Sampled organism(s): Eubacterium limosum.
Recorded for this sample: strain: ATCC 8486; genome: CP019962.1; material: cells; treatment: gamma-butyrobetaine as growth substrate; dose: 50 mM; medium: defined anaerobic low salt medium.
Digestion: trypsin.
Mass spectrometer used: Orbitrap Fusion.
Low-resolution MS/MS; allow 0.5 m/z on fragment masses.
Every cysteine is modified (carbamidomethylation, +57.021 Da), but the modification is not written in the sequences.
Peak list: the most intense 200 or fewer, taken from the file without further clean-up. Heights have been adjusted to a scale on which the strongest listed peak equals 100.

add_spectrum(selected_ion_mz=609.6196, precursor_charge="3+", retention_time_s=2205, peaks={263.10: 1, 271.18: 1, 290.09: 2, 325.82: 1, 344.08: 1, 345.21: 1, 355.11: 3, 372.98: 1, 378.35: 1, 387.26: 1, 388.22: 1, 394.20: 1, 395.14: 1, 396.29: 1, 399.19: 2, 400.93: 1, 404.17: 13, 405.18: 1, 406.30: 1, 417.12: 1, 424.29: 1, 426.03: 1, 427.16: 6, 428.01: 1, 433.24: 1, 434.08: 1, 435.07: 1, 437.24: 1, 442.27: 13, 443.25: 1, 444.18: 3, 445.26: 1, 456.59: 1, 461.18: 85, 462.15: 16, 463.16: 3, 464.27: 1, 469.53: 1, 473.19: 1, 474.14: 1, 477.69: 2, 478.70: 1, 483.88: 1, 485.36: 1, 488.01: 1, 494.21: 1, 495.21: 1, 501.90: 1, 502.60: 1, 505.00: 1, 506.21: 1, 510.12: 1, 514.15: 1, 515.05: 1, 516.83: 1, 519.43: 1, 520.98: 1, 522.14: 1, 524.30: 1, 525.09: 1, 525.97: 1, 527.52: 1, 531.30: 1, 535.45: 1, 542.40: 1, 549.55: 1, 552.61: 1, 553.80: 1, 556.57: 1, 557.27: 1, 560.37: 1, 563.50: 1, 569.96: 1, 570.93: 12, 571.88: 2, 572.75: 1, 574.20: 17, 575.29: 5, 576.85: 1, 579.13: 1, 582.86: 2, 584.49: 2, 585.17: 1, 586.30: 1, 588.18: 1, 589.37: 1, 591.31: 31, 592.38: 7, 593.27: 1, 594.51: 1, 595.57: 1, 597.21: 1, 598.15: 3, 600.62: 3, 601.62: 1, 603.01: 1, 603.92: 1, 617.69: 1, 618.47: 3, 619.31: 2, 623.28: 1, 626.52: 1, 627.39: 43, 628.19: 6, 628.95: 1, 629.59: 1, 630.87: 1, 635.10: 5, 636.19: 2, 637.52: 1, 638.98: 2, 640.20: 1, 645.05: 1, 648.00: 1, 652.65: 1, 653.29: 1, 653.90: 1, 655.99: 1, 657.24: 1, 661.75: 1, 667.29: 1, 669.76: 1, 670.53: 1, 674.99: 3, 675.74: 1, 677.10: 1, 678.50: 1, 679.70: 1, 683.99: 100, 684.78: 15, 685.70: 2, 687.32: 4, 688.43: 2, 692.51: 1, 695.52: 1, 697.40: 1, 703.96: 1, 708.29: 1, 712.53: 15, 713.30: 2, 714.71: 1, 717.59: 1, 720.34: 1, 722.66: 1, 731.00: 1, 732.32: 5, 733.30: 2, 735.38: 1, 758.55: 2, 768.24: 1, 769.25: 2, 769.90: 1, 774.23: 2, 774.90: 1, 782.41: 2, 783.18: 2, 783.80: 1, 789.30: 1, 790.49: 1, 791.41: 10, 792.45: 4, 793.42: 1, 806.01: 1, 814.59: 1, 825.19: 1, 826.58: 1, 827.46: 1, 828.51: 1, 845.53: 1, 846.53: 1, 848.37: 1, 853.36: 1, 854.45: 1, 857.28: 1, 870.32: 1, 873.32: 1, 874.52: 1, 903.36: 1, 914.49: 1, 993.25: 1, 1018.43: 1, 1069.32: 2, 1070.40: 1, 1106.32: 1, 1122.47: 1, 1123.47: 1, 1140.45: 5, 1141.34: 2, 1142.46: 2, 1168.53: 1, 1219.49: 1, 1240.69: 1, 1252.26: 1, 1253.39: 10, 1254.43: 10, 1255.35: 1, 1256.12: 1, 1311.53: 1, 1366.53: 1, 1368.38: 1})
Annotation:
m/z 404.17: y3
m/z 461.18: y4
m/z 574.20: y5
m/z 687.32: y6
m/z 635.10: b6
m/z 782.41: b7
m/z 427.16: b8++
m/z 1140.45: b11
m/z 570.93: b11++
m/z 1253.39: b12
m/z 627.39: b12++
m/z 683.99: b13++
m/z 712.53: b14++
m/z 444.18: y4-NH3
m/z 618.47: b12-H2O++
m/z 674.99: b13-H2O++
m/z 405.18: y3 M+1
m/z 445.26: y4-NH3 M+1
m/z 462.15: y4 M+1
m/z 575.29: y5 M+1
m/z 636.19: b6 M+1
m/z 688.43: y6 M+1
m/z 1141.34: b11 M+1
m/z 1254.43: b12 M+1
Peptide call: DM(ox)MGAIFATDALLGNDR (fairly high) or DMM(ox)GAIFATDALLGNDR (very low)
Chemical formula: C76H123N21O27S2
Calculated monoisotopic mass: 1825.8339 Da
Precursor mass error: +1.7 ppm
Bond coverage: 7 of 16
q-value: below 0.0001
Source protein: Methylcorrinoid:tetrahydrofolate methyltransferase (mtqA, P0DX08)
Protein's organism: Eubacterium limosum
Order not shown by the fragments: D1-I6, T9-A11, N15-R17